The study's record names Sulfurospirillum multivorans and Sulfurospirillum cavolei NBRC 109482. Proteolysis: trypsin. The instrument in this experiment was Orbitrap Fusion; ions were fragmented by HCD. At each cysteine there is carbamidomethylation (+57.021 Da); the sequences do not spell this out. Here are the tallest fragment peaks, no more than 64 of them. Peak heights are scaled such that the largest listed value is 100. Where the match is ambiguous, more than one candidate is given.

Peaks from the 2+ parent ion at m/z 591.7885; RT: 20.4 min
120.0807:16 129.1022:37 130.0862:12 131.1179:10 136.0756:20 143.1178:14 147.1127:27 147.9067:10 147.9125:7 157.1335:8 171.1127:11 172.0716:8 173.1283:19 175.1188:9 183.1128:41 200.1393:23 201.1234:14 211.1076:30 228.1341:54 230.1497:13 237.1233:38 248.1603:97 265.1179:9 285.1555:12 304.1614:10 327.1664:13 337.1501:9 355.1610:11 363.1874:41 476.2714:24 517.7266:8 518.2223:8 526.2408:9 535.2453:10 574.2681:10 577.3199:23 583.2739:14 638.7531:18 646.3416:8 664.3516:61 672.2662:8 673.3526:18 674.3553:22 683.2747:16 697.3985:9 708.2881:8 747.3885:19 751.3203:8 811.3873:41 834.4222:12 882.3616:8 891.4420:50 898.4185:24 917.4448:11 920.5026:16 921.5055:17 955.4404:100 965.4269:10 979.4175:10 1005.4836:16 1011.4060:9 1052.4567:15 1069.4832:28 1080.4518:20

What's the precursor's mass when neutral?
1181.562 Da; that is (m/z − 1.00728) times 2.

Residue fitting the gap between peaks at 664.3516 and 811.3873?
Subtraction gives 147.0357, which matches the residue mass of methionine (M) with oxidation (147.0354).

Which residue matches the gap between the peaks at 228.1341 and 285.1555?
They sit 57.0214 apart, and that matches glycine (G) (residue mass 57.0215).

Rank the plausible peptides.
LNGSM[+15.9949]STLDTK (confidence 99%)

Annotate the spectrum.
  955.4404 y9
  248.1603 y2
  664.3516 y6
  228.1341 b2
  891.4420 y9-CH4SO
  811.3873 y7
  363.1874 y3
  129.1022 y1-H2O
  211.1076 b2-NH3
  1069.4832 y10
  147.1127 y1
  898.4185 y8
  476.2714 y4
  200.1393 a2
  577.3199 y5
  747.3885 y7-CH4SO
  1005.4836 y10-CH4SO
  1052.4567 y10-NH3
  583.2739 prec-NH3++
  230.1497 y2-H2O
  130.0862 y1-NH3
  285.1555 b3
  834.4222 y8-CH4SO
  355.1610 b4-NH3
  535.2453 y10++
  526.2408 y10-H2O++
  172.0716 internal NG
  646.3416 y6-H2O

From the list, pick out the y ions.
y1, y2, y3, y4, y5, y6, y7, y8, y9 and y10.

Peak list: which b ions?
b2 and b3.

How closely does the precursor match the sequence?
Taking 591.7872 as the calculated m/z, the error equals +2.2 ppm.